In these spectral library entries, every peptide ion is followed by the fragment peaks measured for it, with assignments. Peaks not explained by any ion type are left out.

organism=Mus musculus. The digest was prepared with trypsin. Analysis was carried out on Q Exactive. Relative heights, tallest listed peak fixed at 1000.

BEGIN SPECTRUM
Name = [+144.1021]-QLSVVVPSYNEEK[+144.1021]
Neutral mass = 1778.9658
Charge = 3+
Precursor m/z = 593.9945
# mass/charge	I(rel)	assignment
101.071	44	imm Q
102.055	47	imm E
136.076	464	imm Y
145.108	252	tag ion
157.097	200	internal PS-CO
167.081	110	internal PS-H2O
185.092	215	internal PS
197.129	89	internal VP
201.123	170	internal LS
223.108	88	internal SY-CO
226.082	40	internal NE-H2O
233.092	37	internal SY-H2O
244.093	44	internal NE
251.102	43	internal SY
273.168	291	b1
278.113	35	internal YN
291.215	633	y1
386.252	222	b2
402.246	196	y2-H2O
420.257	381	y2
445.290	39	a3
455.273	384	b3-H2O
462.200	41	internal PSYN
473.284	536	b3
505.748	117	y7^2
531.290	184	y3-H2O
544.357	200	a4
549.301	219	y3
554.342	892	b4-H2O
572.353	926	b4
643.427	64	a5
646.317	107	y4-NH3
663.343	392	y4
671.421	1000	b5
770.489	177	b6
809.380	50	y5-NH3
826.407	282	y5
895.427	58	y6-H2O
896.416	66	y6-NH3
913.438	330	y6
992.482	57	y7-H2O
993.473	75	y7-NH3
1010.491	390	y7
END SPECTRUM
Posterior probability: 99%

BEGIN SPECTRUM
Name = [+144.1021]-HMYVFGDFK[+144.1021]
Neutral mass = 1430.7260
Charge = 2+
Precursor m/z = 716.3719
# mass/charge	I(rel)	assignment
110.071	188	imm H
120.081	162	imm F
136.075	91	imm Y
145.108	361	tag ion
219.149	20	internal VF-CO
247.143	25	internal VF
254.174	42	a1
263.139	21	internal YV
267.116	38	internal MY-CO
282.168	166	b1
291.215	419	y1
295.110	69	internal MY
320.123	48	internal FGD
394.179	30	internal MYV
413.208	136	b2
419.191	29	internal VFGD
438.283	1000	y2
535.298	23	y3-H2O
548.277	85	a3
553.312	54	y3
576.273	147	b3
610.332	187	y4
647.350	32	a4
675.341	96	b4
739.395	23	y5-H2O
757.400	339	y5
856.469	128	y6
994.456	26	b7
1019.534	121	y7
1150.574	62	y8
END SPECTRUM
Posterior probability: 99%

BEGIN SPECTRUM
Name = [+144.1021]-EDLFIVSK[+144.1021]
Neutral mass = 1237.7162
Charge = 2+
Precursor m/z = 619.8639
# mass/charge	I(rel)	assignment
102.055	48	imm E
120.081	242	imm F
145.108	365	tag ion
229.118	75	internal DL
233.165	61	internal LF-CO
246.156	183	a1
261.160	129	internal LF
274.152	237	b1
291.215	680	y1
360.236	80	y2-H2O
374.247	40	internal LFI
376.187	100	internal DLF
378.247	884	y2
389.179	1000	b2
459.306	45	y3-H2O
474.267	155	a3
477.316	715	y3
489.274	40	internal DLFI
502.263	750	b3
590.400	485	y4
610.858	59	p-H2O^2
649.332	709	b4
737.469	376	y5
762.416	245	b5
850.551	168	y6
861.485	61	b6
965.583	161	y7
END SPECTRUM
Posterior probability: 99%

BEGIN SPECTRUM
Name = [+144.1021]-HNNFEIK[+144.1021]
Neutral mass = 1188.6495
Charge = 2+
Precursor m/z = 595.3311
# mass/charge	I(rel)	assignment
110.071	960	imm H
145.108	614	tag ion
282.169	63	b1
291.215	1000	y1
386.288	66	y2-H2O
404.298	261	y2
515.333	79	y3-H2O
533.342	99	y3
786.363	75	b5
794.457	93	y5
891.469	55	y6-NH3
908.500	141	y6
END SPECTRUM
Posterior probability: 95%